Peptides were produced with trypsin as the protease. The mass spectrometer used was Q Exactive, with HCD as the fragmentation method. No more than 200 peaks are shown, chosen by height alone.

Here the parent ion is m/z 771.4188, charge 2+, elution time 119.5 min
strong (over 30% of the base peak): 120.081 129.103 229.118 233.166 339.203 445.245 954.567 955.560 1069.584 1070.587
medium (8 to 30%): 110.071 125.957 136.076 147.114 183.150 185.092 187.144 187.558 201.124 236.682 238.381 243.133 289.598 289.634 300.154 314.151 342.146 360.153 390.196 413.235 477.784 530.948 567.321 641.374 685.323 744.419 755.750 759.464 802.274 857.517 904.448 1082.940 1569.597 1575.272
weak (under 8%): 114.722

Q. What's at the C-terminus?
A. K = lysine.

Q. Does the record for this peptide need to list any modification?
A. Yes; cyclisation to pyroglutamate on the N-terminus.

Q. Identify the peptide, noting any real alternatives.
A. [Gln->pyro-Glu]-QTFIDPLQLLQDK (very high)

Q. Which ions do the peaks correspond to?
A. immonium F = 120.081 | y1-18 = 129.103 | y1 = 147.114 | a2 = 185.092 | internal-ID-28 = 201.124 | internal-ID = 229.118 | internal-PLQ = 339.203 | b3-18 = 342.146 | b3 = 360.153 | y3 = 390.196 | y8^2 = 477.784 | b6 = 685.323 | y6 = 744.419 | y7 = 857.517 | y8 = 954.567 | y9 = 1069.584 | y9 iso1 = 1070.587

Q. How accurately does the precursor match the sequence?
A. Computed m/z 771.4141, giving +6.1 ppm error.

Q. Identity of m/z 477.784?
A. Ion y8^2 is the peak at m/z 477.784: the last 8 residues (PLQLLQDK), charge 2+.

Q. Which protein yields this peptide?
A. Endophilin-A3 (Sh3gl3, Q62421), residues 137 to 149.